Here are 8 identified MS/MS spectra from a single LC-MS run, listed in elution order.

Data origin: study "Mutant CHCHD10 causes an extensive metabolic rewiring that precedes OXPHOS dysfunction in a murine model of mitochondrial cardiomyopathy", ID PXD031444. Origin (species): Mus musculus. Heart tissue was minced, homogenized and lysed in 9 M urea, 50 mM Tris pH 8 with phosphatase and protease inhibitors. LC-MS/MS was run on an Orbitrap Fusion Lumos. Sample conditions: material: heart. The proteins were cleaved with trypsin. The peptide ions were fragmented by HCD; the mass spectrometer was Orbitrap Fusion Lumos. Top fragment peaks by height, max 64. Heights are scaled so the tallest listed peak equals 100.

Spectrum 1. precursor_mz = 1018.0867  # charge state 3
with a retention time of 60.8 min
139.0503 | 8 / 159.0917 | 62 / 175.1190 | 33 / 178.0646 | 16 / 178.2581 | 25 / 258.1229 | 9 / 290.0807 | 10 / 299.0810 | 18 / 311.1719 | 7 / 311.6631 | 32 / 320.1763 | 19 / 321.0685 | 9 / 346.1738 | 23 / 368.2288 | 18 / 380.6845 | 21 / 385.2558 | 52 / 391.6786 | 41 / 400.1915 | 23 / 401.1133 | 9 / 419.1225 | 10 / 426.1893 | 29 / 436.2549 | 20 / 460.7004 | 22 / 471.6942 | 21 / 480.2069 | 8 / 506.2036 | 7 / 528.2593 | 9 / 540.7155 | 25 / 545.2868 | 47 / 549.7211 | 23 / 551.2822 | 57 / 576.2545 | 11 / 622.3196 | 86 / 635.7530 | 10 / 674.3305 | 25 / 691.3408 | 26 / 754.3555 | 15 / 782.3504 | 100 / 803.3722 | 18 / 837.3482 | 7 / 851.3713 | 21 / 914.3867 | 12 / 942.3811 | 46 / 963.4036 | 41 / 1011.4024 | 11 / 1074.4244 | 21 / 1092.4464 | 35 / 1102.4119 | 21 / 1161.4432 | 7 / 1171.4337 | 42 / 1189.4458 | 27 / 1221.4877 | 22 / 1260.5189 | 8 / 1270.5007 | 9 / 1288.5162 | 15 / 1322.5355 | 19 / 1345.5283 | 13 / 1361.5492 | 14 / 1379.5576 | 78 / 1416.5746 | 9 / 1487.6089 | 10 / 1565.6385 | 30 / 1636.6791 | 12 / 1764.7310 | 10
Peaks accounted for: 782.3504 -> b4, 622.3196 -> b3, 1379.5576 -> y11, 159.0917 -> W immonium, 551.2822 -> b2, 385.2558 -> y3, 545.2868 -> y4, 942.3811 -> b5, 1171.4337 -> b7-H2O, 963.4036 -> y7, 1092.4464 -> y8, 175.1190 -> y1, 1565.6385 -> y12, 1189.4458 -> b7, 674.3305 -> y5, 1221.4877 -> y9, 1102.4119 -> b6, 436.2549 -> b1, 1322.5355 -> y10, 803.3722 -> y6, 368.2288 -> y3-NH3, 754.3555 -> a4, 1288.5162 -> b8, 1361.5492 -> y11-H2O, 1345.5283 -> b9, 914.3867 -> a5, 1636.6791 -> y13, 1764.7310 -> y15, 290.0807 -> EC(cam) internal, 1487.6089 -> b11, 419.1225 -> EEC(cam) internal, 401.1133 -> EEC(cam)-H2O internal, 1416.5746 -> b10, 321.0685 -> C(cam)C(cam) internal, 258.1229 -> AW internal, 1270.5007 -> b8-H2O, 528.2593 -> y4-NH3, 1260.5189 -> a8, 1161.4432 -> a7
Suggested sequence: (tmtpro)-MDAC(cam)C(cam)C(cam)SVGAAWGTEEC(cam)EEC(cam)PLR - 0.99

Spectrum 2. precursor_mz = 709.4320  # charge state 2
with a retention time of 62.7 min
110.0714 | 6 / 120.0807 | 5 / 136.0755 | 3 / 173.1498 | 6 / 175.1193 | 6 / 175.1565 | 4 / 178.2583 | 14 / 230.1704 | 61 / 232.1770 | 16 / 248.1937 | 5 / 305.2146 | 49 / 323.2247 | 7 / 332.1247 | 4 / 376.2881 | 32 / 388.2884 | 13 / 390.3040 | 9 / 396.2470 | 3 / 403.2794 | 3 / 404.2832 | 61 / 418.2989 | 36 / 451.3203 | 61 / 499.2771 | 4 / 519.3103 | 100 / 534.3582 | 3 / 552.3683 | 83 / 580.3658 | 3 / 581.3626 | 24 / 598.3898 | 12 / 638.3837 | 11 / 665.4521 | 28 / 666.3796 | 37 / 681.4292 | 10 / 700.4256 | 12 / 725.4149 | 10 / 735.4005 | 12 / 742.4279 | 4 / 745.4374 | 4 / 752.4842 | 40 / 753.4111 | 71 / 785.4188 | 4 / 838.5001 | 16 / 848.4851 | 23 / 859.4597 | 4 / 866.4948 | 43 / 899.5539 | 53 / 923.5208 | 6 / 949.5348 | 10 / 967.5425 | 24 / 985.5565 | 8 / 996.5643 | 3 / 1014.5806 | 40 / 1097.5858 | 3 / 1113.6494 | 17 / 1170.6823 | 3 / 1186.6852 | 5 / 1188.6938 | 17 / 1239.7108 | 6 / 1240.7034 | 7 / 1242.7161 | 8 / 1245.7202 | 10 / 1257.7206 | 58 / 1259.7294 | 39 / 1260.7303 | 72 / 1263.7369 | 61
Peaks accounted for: 519.3103 -> b2, 552.3683 -> y2, 753.4111 -> b4, 404.2832 -> b1, 451.3203 -> y1, 899.5539 -> y5, 305.2146 -> cleaved tag, 866.4948 -> b5, 752.4842 -> y4, 1014.5806 -> y6, 666.3796 -> b3, 376.2881 -> a1, 665.4521 -> y3, 967.5425 -> b6, 848.4851 -> b5-H2O, 838.5001 -> a5, 735.4005 -> b4-H2O, 700.4256 -> p-H2O^2, 638.3837 -> a3, 949.5348 -> b6-H2O, 725.4149 -> a4, 120.0807 -> F immonium, 499.2771 -> y6-NH3^2, 534.3582 -> y2-H2O, 996.5643 -> y6-H2O
Suggested sequence: (tmtpro)-VDFSITK(tmtpro) - 0.99

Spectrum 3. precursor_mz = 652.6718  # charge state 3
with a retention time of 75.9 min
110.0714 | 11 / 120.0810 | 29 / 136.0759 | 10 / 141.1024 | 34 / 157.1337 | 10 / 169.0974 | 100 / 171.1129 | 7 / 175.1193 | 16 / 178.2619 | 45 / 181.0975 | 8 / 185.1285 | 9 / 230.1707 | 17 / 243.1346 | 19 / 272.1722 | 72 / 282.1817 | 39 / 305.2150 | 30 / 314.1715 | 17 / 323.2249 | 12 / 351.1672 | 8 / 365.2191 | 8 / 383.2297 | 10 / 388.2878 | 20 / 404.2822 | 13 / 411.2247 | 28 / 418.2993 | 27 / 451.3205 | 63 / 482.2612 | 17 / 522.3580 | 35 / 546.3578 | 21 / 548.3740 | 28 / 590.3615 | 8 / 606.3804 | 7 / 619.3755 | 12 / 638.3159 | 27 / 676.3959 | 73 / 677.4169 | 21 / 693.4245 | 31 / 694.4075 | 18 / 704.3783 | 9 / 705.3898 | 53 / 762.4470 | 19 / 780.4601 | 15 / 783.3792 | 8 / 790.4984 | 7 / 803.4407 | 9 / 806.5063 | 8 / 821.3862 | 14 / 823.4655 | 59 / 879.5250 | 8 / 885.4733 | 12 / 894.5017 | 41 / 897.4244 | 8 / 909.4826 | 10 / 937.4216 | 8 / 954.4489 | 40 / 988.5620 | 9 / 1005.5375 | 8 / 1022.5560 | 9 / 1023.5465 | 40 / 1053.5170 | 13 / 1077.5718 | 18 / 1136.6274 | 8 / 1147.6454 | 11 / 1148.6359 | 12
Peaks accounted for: 705.3898 -> b3, 954.4489 -> y8, 305.2150 -> cleaved tag, 120.0810 -> F immonium, 175.1193 -> y1, 404.2822 -> b1, 1053.5170 -> y9, 885.4733 -> b5-H2O, 590.3615 -> b2, 897.4244 -> y7, 783.3792 -> y6, 937.4216 -> y8-NH3
Suggested sequence: (tmtpro)-VWDPTVGNSLC(cam)TFR - 0.90

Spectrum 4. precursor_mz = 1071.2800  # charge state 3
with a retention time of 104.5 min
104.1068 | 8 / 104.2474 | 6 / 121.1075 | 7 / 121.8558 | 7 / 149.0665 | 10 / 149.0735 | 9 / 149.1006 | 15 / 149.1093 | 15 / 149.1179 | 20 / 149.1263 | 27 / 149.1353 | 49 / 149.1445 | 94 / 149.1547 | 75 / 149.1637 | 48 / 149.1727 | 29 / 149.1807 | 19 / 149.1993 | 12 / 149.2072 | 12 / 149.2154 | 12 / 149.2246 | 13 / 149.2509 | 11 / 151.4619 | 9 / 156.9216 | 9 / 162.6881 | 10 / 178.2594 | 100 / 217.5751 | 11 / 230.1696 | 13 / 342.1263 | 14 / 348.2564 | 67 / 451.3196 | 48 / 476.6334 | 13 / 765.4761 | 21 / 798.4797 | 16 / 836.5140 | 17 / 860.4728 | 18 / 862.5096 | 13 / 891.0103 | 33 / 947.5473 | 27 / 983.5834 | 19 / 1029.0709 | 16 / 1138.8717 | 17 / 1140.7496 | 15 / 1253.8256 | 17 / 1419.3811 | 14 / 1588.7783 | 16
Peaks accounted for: 348.2564 -> a1, 451.3196 -> y1, 891.0103 -> b14^2, 947.5473 -> b15^2, 765.4761 -> y4, 983.5834 -> y6, 836.5140 -> y5, 1253.8256 -> b9, 1029.0709 -> b16^2, 1140.7496 -> b8, 342.1263 -> PED internal, 862.5096 -> b13^2
Suggested sequence: (tmtpro)-ASLRIPVVLPEDEGIYTAFASNIK(tmtpro) - 0.90

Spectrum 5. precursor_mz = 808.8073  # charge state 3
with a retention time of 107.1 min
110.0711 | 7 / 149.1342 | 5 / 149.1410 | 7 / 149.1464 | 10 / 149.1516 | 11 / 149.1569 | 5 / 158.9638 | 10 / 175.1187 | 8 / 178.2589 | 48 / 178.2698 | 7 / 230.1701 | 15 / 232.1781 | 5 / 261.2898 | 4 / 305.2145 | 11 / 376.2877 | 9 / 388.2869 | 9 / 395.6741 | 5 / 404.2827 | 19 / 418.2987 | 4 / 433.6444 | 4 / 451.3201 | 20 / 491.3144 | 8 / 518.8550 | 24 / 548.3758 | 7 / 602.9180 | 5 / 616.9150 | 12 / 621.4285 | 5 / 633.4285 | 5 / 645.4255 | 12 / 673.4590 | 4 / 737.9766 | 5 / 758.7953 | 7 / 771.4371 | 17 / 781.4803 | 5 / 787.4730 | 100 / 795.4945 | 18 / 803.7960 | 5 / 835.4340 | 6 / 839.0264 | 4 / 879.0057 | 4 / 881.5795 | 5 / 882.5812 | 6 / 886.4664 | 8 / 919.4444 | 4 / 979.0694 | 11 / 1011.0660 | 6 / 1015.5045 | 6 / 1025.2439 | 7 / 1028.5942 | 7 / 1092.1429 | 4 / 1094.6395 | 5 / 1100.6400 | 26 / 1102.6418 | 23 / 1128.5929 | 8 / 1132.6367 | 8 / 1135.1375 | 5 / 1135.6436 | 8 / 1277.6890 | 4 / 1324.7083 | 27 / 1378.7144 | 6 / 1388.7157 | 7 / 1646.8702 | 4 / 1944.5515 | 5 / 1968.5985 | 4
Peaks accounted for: 787.4730 -> p-CH4SO^3, 1324.7083 -> y12-CH4SO, 518.8550 -> b4^2, 404.2827 -> b1, 795.4945 -> b9^2, 771.4371 -> y7-CH4SO, 616.9150 -> b6^2, 305.2145 -> cleaved tag, 979.0694 -> y15-CH4SO^2, 376.2877 -> a1, 491.3144 -> b2, 1128.5929 -> y10-CH4SO, 886.4664 -> y8-CH4SO, 175.1187 -> y1, 1388.7157 -> y12, 835.4340 -> y7, 1015.5045 -> y9-CH4SO, 1011.0660 -> y15^2, 737.9766 -> b8^2, 673.4590 -> b7^2
Suggested sequence: (tmtpro)-VSLK(tmtpro)PVIEDLSM(ox)ELAR - 0.99

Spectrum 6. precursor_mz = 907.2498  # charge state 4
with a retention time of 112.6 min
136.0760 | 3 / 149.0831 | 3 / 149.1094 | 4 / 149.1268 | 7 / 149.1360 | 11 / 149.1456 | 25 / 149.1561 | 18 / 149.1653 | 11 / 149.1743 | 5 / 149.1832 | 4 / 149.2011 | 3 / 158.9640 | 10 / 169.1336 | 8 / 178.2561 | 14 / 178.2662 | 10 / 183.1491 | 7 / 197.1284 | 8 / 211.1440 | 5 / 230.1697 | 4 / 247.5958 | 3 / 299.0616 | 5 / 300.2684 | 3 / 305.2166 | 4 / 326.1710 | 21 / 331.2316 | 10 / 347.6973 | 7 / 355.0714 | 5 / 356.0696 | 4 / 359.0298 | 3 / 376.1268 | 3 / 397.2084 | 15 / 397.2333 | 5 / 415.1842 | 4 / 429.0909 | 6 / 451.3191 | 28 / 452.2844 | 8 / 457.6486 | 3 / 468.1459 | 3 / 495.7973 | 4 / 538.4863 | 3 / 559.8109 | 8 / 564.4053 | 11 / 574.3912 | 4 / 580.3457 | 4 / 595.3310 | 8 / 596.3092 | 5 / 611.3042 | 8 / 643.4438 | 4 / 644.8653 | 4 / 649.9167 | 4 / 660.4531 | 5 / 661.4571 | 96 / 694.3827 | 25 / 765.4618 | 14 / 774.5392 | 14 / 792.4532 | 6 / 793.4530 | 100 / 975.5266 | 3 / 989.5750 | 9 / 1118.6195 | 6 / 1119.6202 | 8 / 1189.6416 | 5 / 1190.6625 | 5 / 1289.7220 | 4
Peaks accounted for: 793.4530 -> b4, 661.4571 -> y3, 451.3191 -> y1, 694.3827 -> b3, 326.1710 -> PVE internal, 397.2084 -> PVEA internal, 765.4618 -> a4, 774.5392 -> y4, 564.4053 -> y2, 331.2316 -> y3^2, 989.5750 -> b6, 197.1284 -> VP internal, 169.1336 -> VP-CO internal, 611.3042 -> PVEAVD internal, 452.2844 -> b1, 183.1491 -> LP-CO internal, 1118.6195 -> b7, 1189.6416 -> b8, 211.1440 -> LP internal, 305.2166 -> cleaved tag, 580.3457 -> b2, 415.1842 -> EAVD internal, 643.4438 -> y3-H2O, 136.0760 -> Y immonium, 376.1268 -> ASGC(cam) internal
Suggested sequence: (tmtpro)-FQNVPVEAVDASGC(cam)AINYQGLSNLLPLK(tmtpro) - 0.90

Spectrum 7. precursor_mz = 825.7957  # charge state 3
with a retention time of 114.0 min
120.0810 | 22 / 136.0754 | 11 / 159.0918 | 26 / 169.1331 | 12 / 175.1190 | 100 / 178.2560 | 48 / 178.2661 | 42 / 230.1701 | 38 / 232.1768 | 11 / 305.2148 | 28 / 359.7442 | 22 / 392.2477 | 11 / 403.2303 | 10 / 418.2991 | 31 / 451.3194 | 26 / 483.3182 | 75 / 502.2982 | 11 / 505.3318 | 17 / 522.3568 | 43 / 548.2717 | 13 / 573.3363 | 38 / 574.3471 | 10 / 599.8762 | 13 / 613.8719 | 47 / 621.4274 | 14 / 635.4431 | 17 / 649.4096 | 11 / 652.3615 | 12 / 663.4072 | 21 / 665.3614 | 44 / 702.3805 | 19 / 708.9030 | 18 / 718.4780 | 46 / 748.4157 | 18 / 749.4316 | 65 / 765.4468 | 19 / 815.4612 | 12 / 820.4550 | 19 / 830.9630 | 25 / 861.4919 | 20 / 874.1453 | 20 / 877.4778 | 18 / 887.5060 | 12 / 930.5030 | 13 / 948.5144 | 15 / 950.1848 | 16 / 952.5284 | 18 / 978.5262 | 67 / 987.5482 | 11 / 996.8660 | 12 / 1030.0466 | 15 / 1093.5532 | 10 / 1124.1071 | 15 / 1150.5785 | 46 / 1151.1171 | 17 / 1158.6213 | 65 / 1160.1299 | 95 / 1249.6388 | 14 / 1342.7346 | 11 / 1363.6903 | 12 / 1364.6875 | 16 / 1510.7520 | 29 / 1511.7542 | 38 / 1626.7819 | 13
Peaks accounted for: 175.1190 -> y1, 483.3182 -> b3^2, 978.5262 -> y8, 749.4316 -> b8^2, 613.8719 -> b5^2, 1150.5785 -> y10, 1511.7542 -> y13 isotope, 573.3363 -> y5, 418.2991 -> b1, 1510.7520 -> y13, 305.2148 -> cleaved tag, 830.9630 -> b9^2, 120.0810 -> F immonium, 663.4072 -> b6^2, 702.3805 -> y6, 1364.6875 -> y12 isotope, 1249.6388 -> y11, 815.4612 -> y7, 1363.6903 -> y12, 887.5060 -> b10^2, 136.0754 -> Y immonium, 987.5482 -> b12^2, 502.2982 -> y4, 1093.5532 -> y9, 403.2303 -> y3
Suggested sequence: (tmtpro)-LK(tmtpro)DFNVGDYIEAVLDR - 0.99

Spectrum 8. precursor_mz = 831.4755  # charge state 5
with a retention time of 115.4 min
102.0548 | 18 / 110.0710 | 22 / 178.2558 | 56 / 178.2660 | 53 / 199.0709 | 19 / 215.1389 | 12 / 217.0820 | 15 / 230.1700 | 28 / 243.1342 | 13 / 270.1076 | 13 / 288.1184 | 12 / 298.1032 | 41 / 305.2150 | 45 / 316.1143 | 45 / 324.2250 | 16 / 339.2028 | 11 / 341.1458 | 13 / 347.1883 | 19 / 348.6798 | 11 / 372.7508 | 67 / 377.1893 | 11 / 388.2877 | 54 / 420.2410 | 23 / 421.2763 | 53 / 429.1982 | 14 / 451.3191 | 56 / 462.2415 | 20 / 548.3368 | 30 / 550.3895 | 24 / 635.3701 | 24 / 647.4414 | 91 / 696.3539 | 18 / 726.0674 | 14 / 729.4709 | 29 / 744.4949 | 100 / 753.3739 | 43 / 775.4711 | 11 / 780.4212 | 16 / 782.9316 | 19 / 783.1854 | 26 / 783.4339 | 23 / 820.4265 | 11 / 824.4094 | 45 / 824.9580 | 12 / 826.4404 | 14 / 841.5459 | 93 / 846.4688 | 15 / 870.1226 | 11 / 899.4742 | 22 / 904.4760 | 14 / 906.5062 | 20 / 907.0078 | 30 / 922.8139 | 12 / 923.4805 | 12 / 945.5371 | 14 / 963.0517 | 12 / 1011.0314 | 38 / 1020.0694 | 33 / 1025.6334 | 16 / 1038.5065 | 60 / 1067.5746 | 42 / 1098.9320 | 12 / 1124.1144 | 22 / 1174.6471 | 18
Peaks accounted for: 744.4949 -> y4, 841.5459 -> y5, 647.4414 -> y3, 372.7508 -> y4^2, 1038.5065 -> b7, 451.3191 -> y1, 421.2763 -> y5^2, 824.4094 -> b5, 305.2150 -> cleaved tag, 753.3739 -> b4, 1020.0694 -> b13^2, 548.3368 -> DK(tmtpro) internal, 907.0078 -> b11^2 isotope, 729.4709 -> y8^2, 550.3895 -> y2, 420.2410 -> b1, 899.4742 -> b18^3, 110.0710 -> H immonium, 906.5062 -> b11^2, 696.3539 -> b3, 102.0548 -> E immonium, 1025.6334 -> y7, 780.4212 -> b15^3, 324.2250 -> y3^2, 726.0674 -> b14^3, 243.1342 -> LE internal, 215.1389 -> LE-CO internal, 963.0517 -> b12^2, 923.4805 -> b6
Suggested sequence: (tmtpro)-DFEGAVDLLDK(tmtpro)LNHYLEDK(tmtpro)PSPPPVK(tmtpro) - 0.99